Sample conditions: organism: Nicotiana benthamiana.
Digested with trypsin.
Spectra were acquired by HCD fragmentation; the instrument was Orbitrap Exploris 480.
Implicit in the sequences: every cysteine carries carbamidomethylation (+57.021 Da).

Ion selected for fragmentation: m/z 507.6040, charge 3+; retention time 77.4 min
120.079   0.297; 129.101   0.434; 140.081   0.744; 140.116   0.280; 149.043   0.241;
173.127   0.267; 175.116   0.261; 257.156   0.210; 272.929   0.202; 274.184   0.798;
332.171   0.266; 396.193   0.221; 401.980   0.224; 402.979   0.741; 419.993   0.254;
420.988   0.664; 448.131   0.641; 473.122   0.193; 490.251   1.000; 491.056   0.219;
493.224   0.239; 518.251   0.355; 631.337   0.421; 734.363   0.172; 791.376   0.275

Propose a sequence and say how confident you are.
HFHALGAGVIEDVR
Estimated confidence: firm, 99%

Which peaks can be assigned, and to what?
175.116: y1 | 274.184: y2 | 518.251: y4 | 631.337: y5 | 493.224: b4 | 332.171: b6^2 | 734.363: b7 | 791.376: b8 | 396.193: b8^2 | 257.156: y2-17 | 120.079: F immonium